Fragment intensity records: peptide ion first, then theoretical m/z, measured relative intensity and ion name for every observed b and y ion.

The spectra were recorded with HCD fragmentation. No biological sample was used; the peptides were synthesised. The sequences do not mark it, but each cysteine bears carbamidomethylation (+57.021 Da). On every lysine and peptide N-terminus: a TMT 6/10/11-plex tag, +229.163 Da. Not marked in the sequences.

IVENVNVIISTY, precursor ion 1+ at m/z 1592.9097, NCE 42
283.1288|1 = y2
343.2543|79 = b1
442.3227|42 = b2
571.3653|70 = b3
685.4082|100 = b4
784.4766|44 = b5
898.5195|71 = b6
997.5880|15 = b7
1110.6720|2 = b8

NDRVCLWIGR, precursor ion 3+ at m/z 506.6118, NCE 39
175.1190|90 = y1
232.1404|32 = y2
266.1555|2 = y4(2+)
308.1742|38 = b3(2+)
322.6976|3 = y5(2+)
344.2131|15 = b1
345.2245|50 = y3
357.7084|5 = b4(2+)
402.7129|4 = y6(2+)
437.7238|35 = b5(2+)
459.2401|51 = b2
494.2658|61 = b6(2+)
530.2977|69 = y8(2+)
531.3038|100 = y4
587.3055|90 = b7(2+)
587.8111|59 = y9(2+)
643.8475|25 = b8(2+)
644.3879|44 = y5
672.3582|32 = b9(2+)
714.4096|3 = b4
804.4185|37 = y6
903.4869|19 = y7
987.5243|6 = b6
1173.6036|4 = b7

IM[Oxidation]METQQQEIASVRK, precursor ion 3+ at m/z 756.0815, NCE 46
343.2543|71 = b1
376.2757|100 = y1
395.2608|4 = y5(2+)
451.8029|16 = y6(2+)
490.2897|25 = b2
516.3242|7 = y7(2+)
532.3768|8 = y2
580.3535|3 = y8(2+)
621.3301|13 = b3
631.4453|4 = y3
644.3828|6 = y9(2+)
708.4120|8 = y10(2+)
718.4773|11 = y4
750.3727|17 = b4
758.9359|5 = y11(2+)
789.5144|22 = y5
823.4572|4 = y12(2+)
851.4204|9 = b5
902.5984|18 = y6
979.4790|5 = b6
1031.6411|16 = y7
1159.6996|16 = y8
1287.7582|12 = y9
1415.8168|4 = y10
1516.8645|4 = y11

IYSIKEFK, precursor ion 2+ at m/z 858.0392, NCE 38
343.2543|100 = b1
376.2757|54 = y1
505.3260|12 = y4(2+)
506.3176|46 = b2
523.3442|53 = y2
532.3494|6 = b5(2+)
561.8680|8 = y5(2+)
593.3496|49 = b3
596.8707|11 = b6(2+)
605.3840|15 = y6(2+)
652.3867|31 = y3
670.4049|6 = b7(2+)
686.9156|30 = y7(2+)
706.4337|19 = b4
1009.6447|29 = y4
1063.6915|19 = b5
1122.7288|11 = y5
1192.7341|19 = b6
1209.7607|22 = y6
1339.8026|6 = b7
1372.8241|30 = y7

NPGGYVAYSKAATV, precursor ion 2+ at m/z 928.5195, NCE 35
344.2131|100 = b1
441.2659|4 = b2
498.2874|6 = b3
555.3088|7 = b4
718.4661|4 = y5
748.4191|15 = b10(2+)
756.9166|2 = y13(2+)
783.9377|14 = b11(2+)
805.4981|14 = y6
817.4406|10 = b6
819.4562|14 = b12(2+)
869.9800|6 = b13(2+)
888.4777|9 = b7
968.5614|8 = y7
1039.5985|11 = y8
1051.5410|4 = b8
1138.6670|5 = y9
1301.7302|2 = y10
1358.7517|3 = y11
1415.7732|2 = y12
1512.8259|16 = y13

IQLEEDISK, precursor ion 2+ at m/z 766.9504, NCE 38
343.2543|100 = b1
376.2757|46 = y1
463.3078|52 = y2
471.3128|75 = b2
576.3918|48 = y3
584.3969|19 = b3
691.4188|14 = y4
713.4395|19 = b4
820.4614|13 = y5
842.4821|8 = b5
949.5040|12 = y6
957.5090|40 = b6
1062.5880|9 = y7
1070.5931|6 = b7
1157.6251|3 = b8
1190.6466|7 = y8